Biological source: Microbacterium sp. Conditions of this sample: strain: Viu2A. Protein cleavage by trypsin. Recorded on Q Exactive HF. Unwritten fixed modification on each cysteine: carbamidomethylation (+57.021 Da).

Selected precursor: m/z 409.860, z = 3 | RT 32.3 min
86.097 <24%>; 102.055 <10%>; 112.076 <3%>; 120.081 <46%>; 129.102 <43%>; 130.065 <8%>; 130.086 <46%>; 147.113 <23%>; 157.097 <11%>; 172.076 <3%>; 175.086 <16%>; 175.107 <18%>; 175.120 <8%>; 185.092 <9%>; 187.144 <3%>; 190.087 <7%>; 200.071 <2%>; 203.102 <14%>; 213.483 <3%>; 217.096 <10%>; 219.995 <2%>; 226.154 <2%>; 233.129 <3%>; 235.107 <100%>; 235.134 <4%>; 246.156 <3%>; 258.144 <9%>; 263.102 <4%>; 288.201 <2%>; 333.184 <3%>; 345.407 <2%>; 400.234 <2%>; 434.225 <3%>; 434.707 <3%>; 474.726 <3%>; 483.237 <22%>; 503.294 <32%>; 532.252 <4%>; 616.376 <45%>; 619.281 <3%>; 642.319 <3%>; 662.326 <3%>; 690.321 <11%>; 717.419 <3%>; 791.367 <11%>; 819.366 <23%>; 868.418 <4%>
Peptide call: DFPYRDSAEK
Confidence in the match: 90%
Other candidates: none close
Mods: none | Molecular formula: C54H78N14O19 | Theoretical neutral mass: 1226.5568 Da | Intensity explained: 54% | Bond coverage: 4 of 9 | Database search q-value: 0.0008 | Measured neutral mass: 1226.558 Da | Order taken from the database: D1-F2, Y4-D6, S7-E9
Explained peaks:
147.113  y1+
434.225  y4+
868.418  y7+
434.707  y7++
483.237  y8++
263.102  b2+
129.102  y1-H2O+
130.086  y1-NH3+
258.144  y2-H2O+
474.726  y8-NH3++
235.107  a2+
532.252  PYRD internal
619.281  PYRDS internal
690.321  PYRDSA internal
102.055  E immonium
120.081  F immonium